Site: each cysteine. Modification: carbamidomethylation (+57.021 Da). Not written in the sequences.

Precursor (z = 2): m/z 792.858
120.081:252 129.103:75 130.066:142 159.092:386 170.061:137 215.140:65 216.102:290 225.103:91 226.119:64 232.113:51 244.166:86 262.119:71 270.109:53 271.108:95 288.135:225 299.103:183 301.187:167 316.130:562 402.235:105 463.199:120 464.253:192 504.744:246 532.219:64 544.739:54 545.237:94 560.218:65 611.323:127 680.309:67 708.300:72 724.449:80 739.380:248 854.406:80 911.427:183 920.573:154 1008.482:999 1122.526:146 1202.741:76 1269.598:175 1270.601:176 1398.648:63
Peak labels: 1008.482 [y10], 316.130 [b2], 159.092 [W immonium], 120.081 [F immonium], 739.380 [y7], 504.744 [y10^2+], 288.135 [a2], 464.253 [y4], 911.427 [y9], 1270.601 [y12 M+1], 1269.598 [y12], 301.187 [y3], 1122.526 [y11], 611.323 [y5], 463.199 [b3], 545.237 [int(PGDGAF)], 244.166 [y2], 854.406 [y8], 129.103 [y1-H2O], 262.119 [int(FN)], 560.218 [b4-NH3], 1398.648 [y13], 270.109 [int(PGD)]
Rank 1: WEFNPGDGAFYGPK 99%
Mods: none | Elemental formula: C76H97N17O21 | Theoretical neutral mass: 1583.7045 Da | Backbone bonds with an ion: 11 of 13 | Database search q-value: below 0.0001 | Precursor neutral mass: 1583.701 Da

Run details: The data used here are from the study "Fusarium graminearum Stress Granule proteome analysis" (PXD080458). Species of origin: Fusarium graminearum. Experimental condition: extract: stress granule-enriched fraction. For digestion, trypsin was used. MS/MS acquired on Q Exactive.